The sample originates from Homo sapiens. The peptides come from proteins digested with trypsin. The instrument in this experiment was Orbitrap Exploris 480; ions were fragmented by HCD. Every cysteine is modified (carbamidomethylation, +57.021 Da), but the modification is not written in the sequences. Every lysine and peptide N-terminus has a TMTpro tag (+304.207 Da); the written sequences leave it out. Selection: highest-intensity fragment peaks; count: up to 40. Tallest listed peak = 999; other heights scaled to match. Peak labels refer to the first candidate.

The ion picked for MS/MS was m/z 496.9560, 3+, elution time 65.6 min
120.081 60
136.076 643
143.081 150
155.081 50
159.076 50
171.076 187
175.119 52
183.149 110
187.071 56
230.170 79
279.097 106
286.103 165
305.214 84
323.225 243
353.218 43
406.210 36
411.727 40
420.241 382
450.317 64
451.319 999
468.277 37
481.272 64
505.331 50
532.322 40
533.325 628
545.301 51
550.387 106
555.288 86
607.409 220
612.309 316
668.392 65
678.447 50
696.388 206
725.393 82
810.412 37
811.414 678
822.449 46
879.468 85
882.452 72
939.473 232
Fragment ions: 136.076 -> immonium Y; 159.076 -> int(DA-CO); 187.071 -> int(DA); 279.097 -> int(YD); 305.214 -> intact tag; 420.241 -> b(1); 451.319 -> y(1); 505.331 -> a(2); 533.325 -> b(2); 550.387 -> y(2); 607.409 -> y(3); 668.392 -> a(3); 678.447 -> y(4); 696.388 -> b(3); 811.414 -> b(4); 882.452 -> b(5); 939.473 -> b(6)
Best match: DLYDAGVK, 99%
Formula: C55[13C]14H111N11[15N]4O20
Theoretical neutral mass: 1487.8481 Da
Share of listed intensity explained: 68%
Bond coverage: 7 of 7
Precursor neutral mass: 1487.846 Da
Stretches of unproven order: none